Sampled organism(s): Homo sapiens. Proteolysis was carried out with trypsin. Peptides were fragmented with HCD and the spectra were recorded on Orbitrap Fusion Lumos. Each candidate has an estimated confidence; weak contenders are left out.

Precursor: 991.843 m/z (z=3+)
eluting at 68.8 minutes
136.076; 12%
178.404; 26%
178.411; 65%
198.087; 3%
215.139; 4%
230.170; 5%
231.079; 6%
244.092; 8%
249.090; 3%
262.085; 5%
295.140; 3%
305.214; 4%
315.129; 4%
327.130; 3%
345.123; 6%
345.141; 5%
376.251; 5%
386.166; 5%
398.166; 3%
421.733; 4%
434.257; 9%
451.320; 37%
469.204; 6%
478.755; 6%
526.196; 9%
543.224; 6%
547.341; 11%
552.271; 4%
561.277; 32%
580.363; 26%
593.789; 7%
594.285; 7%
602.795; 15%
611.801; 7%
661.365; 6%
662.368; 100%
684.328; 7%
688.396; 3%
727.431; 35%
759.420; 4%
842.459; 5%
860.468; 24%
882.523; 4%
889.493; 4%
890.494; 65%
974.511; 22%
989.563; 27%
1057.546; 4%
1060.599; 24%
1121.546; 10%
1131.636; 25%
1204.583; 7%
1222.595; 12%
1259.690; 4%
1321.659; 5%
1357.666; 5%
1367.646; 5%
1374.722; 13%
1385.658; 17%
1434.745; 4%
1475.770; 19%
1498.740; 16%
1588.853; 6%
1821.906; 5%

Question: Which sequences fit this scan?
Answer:
1. (+304.21)-ELDPTNM(+15.99)TYITN(+0.98)QAAVYFEK(+304.21): 90%
2. (+304.21)-ELDPTNM(+15.99)TYITNQ(+0.98)AAVYFEK(+304.21): 5%
Localization is not certain.

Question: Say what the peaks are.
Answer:
mz,ion
662.368,b3+
890.494,y4+
451.320,y1+
727.431,y3+
989.563,y5+
580.363,y2+
1131.636,y7+
1060.599,y6+
860.468,b5+
974.511,b6+
1475.770,y10+
1385.658,b9+
1498.740,b10+
1374.722,y9+
1222.595,b8+
136.076,immonium Y
547.341,b2+
1121.546,b7+
434.257,b1+
526.196,int(NM(+15.99)TY)
244.092,int(N(+0.98)Q)
1204.583,b8-H2O+
231.079,int(M(+15.99)T-H2O)
1588.853,y11+
345.141,int(TN(+0.98)Q)
1321.659,b9-CH4SO+
386.166,int(N(+0.98)QAA)
1367.646,b9-H2O+
842.459,b5-H2O+
1357.666,a9+
262.085,int(NM(+15.99))
315.129,int(N(+0.98)QA)
1259.690,y8+
305.214,cleaved tag
1434.745,b10-CH4SO+
215.139,int(IT)
759.420,b4+
1057.546,b7-CH4SO+
327.130,int(TN(+0.98)Q-H2O)
249.090,int(M(+15.99)T)

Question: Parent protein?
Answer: Stress-induced-phosphoprotein 1 (STIP1, P31948), residues 253 to 272.

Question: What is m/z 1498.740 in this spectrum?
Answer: The m/z 1498.740 peak is b10+, meaning the first 10 residues (ELDPTNMTYI), charge 1+.

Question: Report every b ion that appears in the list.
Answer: b1, b2, b3, b4, b5, b6, b7, b8, b9 and b10.

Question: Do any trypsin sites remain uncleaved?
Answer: It has none.